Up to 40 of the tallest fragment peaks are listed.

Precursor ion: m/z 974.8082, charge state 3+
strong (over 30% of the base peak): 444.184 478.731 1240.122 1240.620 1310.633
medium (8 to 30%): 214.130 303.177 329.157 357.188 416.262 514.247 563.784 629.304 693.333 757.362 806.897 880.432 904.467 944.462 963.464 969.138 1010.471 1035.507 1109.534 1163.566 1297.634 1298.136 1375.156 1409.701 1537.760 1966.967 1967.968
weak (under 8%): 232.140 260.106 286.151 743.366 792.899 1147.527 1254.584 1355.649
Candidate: GRDDLRQDAVMQQVFQMC(cam)NTLLQR (confidence 0.99)
Modified residues: carbamidomethylation on C18 | Elemental formula: C120H200N40O39S3 | Theoretical neutral mass: 2921.4059 Da | Explained intensity: 91% | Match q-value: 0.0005 | From protein: Serine-protein kinase ATM (ATM, Q13315) | Species: Homo sapiens | Neutral mass: 2921.403 Da | Order not fixed by the main ion series: G1-R2, L5-R6, Q7-D8, C18-L21, Q23-R24
Fragment assignments: 303.177: y2+ | 416.262: y3+ | 904.467: y7+ | 1035.507: y8+ | 1163.566: y9+ | 1310.633: y10+ | 1409.701: y11+ | 1537.760: y12+ | 1966.967: y16+ | 1240.122: y20++ | 1297.634: y21++ | 214.130: b2+ | 329.157: b3+ | 444.184: b4+ | 357.188: b6++ | 478.731: b8++ | 514.247: b9++ | 563.784: b10++ | 629.304: b11++ | 693.333: b12++ | 757.362: b13++ | 806.897: b14++ | 880.432: b15++ | 944.462: b16++ | 286.151: y2-NH3+ | 1010.471: b9-NH3+ | 1109.534: b10-NH3+ | 969.138: precursor-NH3+++ | 260.106: int(MQ) | 1240.620: y20++ iso1 | 1298.136: y21++ iso1 | 1967.968: y16+ iso1

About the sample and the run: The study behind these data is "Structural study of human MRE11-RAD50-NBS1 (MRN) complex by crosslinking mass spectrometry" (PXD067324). Species of origin: Homo sapiens. MRN (Expi293F) with 80 bp dsDNA, ATP and ATM crosslinked with BS3, SDS-PAGE, in-gel trypsin digestion, C18 StageTips; EASY-nLC 1200 55 cm C18 column, Orbitrap Exploris 480 DDA top10, stepped HCD; xiSEARCH crosslink search. The sample: material: purified recombinant MRN complex with ATM and DNA; strain: Expi293F (expression host); treatment: BS3 crosslinking with 80 bp dsDNA, ATP and ATM; extract: in-gel trypsin digest. For digestion, trypsin was used. What were the spectra measured on? Orbitrap Exploris 480. Fragment m/z values are singly charged equivalents where a charge could be assigned, and as recorded otherwise.